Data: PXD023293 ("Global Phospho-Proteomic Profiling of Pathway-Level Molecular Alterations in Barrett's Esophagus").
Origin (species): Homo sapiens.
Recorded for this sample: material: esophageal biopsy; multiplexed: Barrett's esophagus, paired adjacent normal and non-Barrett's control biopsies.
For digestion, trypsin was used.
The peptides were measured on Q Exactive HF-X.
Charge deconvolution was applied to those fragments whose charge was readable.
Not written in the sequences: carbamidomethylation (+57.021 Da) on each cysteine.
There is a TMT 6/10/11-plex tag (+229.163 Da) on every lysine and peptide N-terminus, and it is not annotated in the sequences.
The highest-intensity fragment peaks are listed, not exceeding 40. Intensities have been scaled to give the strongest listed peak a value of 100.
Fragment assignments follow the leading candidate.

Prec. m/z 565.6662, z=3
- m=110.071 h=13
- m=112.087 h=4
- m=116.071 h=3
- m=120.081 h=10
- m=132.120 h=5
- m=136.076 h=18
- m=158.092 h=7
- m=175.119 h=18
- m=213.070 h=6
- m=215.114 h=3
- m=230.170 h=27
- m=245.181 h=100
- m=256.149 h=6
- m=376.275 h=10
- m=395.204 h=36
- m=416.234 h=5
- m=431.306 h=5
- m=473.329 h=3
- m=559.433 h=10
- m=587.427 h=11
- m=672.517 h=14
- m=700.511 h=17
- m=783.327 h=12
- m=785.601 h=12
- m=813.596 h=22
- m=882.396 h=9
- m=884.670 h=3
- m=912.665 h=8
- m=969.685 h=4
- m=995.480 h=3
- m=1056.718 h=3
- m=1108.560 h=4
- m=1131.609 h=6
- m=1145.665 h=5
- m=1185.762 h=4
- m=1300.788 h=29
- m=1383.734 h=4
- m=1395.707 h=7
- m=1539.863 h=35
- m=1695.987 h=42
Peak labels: y1 at 175.119, y3 at 395.204, y7 at 783.327, y8 at 882.396, y9 at 995.480, y10 at 1108.560, b1 at 587.427, b2 at 700.511, b3 at 813.596, b4 at 912.665, b5 at 969.685, b6 at 1056.718, b7 at 1185.762, b8 at 1300.788, y1-NH3 at 158.092, y2-NH3 at 215.114, a1 at 559.433, a2 at 672.517, a3 at 785.601, a4 at 884.670, immonium R-NH3 at 112.087, immonium Y at 136.076, intact tag at 230.170
Rank 1: KLLVGSEDYGR, 0.99
Modified residues: only the fixed ones | Matched intensity: 52% | Backbone bonds with an ion: 9 of 10 | Protein: Spectrin alpha chain, non-erythrocytic 1 (SPTAN1, Q13813) | Protein positions: 1784-1794 | Taxon: Homo sapiens | Residues whose order the peaks leave open: Y9-G10